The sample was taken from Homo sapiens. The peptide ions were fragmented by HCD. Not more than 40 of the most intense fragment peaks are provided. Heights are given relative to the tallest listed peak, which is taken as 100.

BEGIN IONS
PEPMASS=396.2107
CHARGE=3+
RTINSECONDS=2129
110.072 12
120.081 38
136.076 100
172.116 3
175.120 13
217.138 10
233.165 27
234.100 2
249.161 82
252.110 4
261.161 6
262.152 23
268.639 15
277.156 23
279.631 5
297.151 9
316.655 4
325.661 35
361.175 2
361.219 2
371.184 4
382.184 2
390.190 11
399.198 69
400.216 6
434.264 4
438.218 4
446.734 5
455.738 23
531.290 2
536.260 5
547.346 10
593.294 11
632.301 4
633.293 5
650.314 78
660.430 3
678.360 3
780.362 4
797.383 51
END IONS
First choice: LYLFGGHHSR [0.99]
Bond coverage: 7 of 9
Protein match: Kelch domain-containing protein 2 (KLHDC2, Q9Y2U9)
Protein positions: 103-112
Precursor neutral mass: 1185.610 Da
Order not shown by the fragments: L1-Y2
Peak identities:
- 136.076: imm. Y
- 249.161: a2
- 650.314: y6
- 399.198: y7 2+
- 797.383: y7
- 120.081: imm. F
- 325.661: y6 2+
- 233.165: int. LF-CO
- 262.152: y2
- 455.738: y8 2+
- 277.156: b2
- 268.639: y4 2+
- 175.120: y1
- 110.072: imm. H
- 390.190: y7-H2O 2+
- 593.294: y5
- 297.151: y5 2+
- 261.161: int. LF
- 446.734: y8-H2O 2+
- 633.293: y6-NH3
- 316.655: y6-H2O 2+
- 632.301: y6-H2O
- 780.362: y7-NH3
- 252.110: int. GGH
- 382.184: y3-NH3